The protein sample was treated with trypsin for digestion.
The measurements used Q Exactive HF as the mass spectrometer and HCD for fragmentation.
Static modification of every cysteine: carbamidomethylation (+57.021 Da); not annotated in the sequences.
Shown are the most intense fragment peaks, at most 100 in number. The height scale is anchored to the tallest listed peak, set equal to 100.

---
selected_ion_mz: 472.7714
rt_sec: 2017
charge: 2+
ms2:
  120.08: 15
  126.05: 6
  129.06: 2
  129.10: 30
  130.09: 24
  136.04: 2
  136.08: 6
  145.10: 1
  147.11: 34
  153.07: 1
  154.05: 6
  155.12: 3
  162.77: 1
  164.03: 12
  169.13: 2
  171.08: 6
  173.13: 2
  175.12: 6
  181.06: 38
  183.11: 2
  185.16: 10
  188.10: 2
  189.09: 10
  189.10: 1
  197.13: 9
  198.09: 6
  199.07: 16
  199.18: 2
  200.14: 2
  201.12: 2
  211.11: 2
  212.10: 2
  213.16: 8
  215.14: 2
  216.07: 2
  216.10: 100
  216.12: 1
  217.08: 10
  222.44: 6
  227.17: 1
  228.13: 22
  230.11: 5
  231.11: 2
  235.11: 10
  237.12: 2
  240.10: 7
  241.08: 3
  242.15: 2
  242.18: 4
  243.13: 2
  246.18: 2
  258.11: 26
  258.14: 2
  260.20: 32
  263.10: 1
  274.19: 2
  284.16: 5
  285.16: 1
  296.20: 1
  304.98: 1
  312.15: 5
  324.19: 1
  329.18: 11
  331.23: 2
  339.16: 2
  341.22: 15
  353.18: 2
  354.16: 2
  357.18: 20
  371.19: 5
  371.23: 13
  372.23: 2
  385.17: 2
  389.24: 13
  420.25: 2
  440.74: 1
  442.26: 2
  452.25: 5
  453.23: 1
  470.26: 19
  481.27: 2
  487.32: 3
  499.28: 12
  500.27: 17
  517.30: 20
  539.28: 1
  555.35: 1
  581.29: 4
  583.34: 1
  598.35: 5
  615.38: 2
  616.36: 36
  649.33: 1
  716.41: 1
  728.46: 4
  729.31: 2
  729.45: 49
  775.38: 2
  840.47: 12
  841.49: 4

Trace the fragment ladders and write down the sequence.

The precursor is at m/z 472.7714, its charge is 2+, and its neutral mass is 943.528 Da.

y-ion series, C-terminus onward, starting at 19.018 (water plus a proton):
y1 147.11: +128.09 = K
y2 260.20: +113.09 = L/I
y3 389.24: +129.04 = E
y4 517.30: +128.06 = Q
y5 616.36: +99.06 = V
y6 729.45: +113.09 = L/I
Between the last y ion and the whole peptide (MH+): 215.09 = a gap (could be N + T, or Q + S, in either order)

b series, read from the N-terminus, beginning at a proton (1.007):
b2 216.10: +215.09 = a gap (could be N + T, or Q + S, in either order)
b3 329.18: +113.08 = L/I

So far the sequence reads <gap 215.09>LVQELK, with masses in place of the unread parts. L = Leu or Ile.

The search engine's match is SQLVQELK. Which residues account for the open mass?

Gap 215.09 -> SQ (215.091)
The peptide's calculated mass is 943.534 Da.

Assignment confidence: 0.99
Marked peaks:
147.11 → y1
260.20 → y2
389.24 → y3
517.30 → y4
616.36 → y5
729.45 → y6
216.10 → b2
329.18 → b3
129.10 → y1-H2O
130.09 → y1-NH3
242.18 → y2-H2O
499.28 → y4-H2O
500.27 → y4-NH3
598.35 → y5-H2O
840.47 → y7-NH3
420.25 → y7-H2O++
198.09 → b2-H2O
199.07 → b2-NH3
312.15 → b3-NH3
539.28 → b5-NH3
188.10 → a2
185.16 → int LV-CO
200.14 → int VQ-CO
213.16 → int LV
215.14 → int EL-CO
228.13 → int VQ
230.11 → int QE-CO
240.10 → int QE-H2O
242.15 → int QL
243.13 → int EL
258.11 → int QE
339.16 → int VQE-H2O
341.22 → int QLV
357.18 → int VQE
470.26 → int LVQE